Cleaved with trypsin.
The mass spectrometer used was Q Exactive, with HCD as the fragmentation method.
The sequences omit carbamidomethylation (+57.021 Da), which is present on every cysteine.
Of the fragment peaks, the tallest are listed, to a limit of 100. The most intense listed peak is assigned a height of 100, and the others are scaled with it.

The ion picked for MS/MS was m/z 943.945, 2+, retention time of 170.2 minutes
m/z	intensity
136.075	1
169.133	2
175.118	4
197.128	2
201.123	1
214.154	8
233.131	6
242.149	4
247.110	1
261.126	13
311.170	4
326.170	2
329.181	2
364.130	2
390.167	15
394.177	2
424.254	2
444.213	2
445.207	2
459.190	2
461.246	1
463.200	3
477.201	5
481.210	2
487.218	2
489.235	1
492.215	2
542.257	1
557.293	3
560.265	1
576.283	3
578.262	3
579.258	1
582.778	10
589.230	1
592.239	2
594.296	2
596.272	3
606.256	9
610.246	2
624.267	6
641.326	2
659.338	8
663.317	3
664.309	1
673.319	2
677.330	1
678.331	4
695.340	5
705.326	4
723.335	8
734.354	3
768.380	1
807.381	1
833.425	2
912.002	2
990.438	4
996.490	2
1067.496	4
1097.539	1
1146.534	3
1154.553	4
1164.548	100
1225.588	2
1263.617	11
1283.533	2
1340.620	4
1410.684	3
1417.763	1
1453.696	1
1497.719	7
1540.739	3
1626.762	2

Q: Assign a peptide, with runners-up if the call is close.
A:
  M(ox)LESFVPPYESTVTDR (99%)

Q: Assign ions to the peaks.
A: 1164.55 (y10); 390.17 (b3); 261.13 (b2); 1263.62 (y11); 582.78 (y10++); 606.26 (b5-H2O); 723.34 (b6); 659.34 (b6-CH4SO); 1497.72 (y13); 233.13 (a2); 624.27 (b5); 477.20 (b4); 695.34 (a6); 175.12 (y1); 1067.50 (y9); 705.33 (b6-H2O); 596.27 (a5); 1410.68 (y12); 1146.53 (y10-H2O); 1626.76 (y14); 197.13 (b2-CH4SO); 459.19 (b4-H2O); 487.22 (int. PPYE); 326.17 (b3-CH4SO); 560.27 (b5-CH4SO); 136.08 (immonium Y); 807.38 (y7); 201.12 (int. TV)

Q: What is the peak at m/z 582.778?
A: What appears at m/z 582.778 is y10++, namely the last 10 residues (PPYESTVTDR), charge 2+.

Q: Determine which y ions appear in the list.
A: y1, y7, y9, y10, y11, y12, y13 and y14.

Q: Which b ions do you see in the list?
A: b2, b3, b4, b5 and b6.